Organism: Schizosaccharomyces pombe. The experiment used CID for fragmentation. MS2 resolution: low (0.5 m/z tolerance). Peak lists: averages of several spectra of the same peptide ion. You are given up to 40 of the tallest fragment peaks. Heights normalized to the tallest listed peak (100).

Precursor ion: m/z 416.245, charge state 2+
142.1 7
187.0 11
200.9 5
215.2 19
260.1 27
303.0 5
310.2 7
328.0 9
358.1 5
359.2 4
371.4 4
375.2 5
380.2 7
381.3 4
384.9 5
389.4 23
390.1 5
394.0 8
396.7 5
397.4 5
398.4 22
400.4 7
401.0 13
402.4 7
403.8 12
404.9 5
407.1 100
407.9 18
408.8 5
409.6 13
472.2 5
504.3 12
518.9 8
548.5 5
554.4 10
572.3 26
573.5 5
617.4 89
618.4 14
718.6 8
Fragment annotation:
y2+ +LK	260.1
y3+ +D	375.2
y4+ +E	504.3
y5+ +I	617.4
y6+ +T	718.6
b2+ +LT	215.2
b5+ +IED	572.3
b3-H2O+	310.2
b5-H2O+	554.4
precursor-H2O++	407.1
y5+ isotope	618.4
Possible peptides:
* LTIEDLK 0.60
* TILDELK 0.20
* anything else 0.20